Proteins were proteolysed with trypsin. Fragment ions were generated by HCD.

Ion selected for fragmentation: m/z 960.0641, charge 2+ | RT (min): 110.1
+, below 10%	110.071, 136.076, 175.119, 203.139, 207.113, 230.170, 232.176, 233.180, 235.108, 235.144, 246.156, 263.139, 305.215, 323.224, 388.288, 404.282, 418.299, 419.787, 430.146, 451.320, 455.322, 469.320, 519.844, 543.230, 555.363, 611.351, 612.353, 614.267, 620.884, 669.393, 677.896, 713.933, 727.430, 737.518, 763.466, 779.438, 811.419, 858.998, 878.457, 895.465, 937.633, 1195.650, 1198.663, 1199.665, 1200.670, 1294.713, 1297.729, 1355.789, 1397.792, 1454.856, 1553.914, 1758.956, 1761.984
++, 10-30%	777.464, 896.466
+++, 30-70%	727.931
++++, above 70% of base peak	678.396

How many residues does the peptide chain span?
12 residues.

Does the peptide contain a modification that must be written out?
Yes: a TMTpro tag on the N-terminus and a TMTpro tag on K1.

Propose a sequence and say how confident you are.
(+304.21)-K(+304.21)TVTAMDVVYAL
Conf.: confident, 99%

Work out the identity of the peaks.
[(203.14, "y2"), (737.52, "b1"), (937.63, "b3"), (620.88, "b6^2+"), (1355.79, "b7"), (678.40, "b7^2+"), (1454.86, "b8"), (727.93, "b8^2+"), (1553.91, "b9"), (777.46, "b9^2+"), (859.00, "b10^2+"), (669.39, "b7-H2O^2+"), (207.11, "int(YA-CO)"), (235.11, "int(YA)"), (235.14, "int(VY-CO)"), (263.14, "int(VY)"), (136.08, "Imm-Y"), (305.22, "cleaved tag")]

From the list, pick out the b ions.
b1, b3, b6, b7, b8, b9 and b10.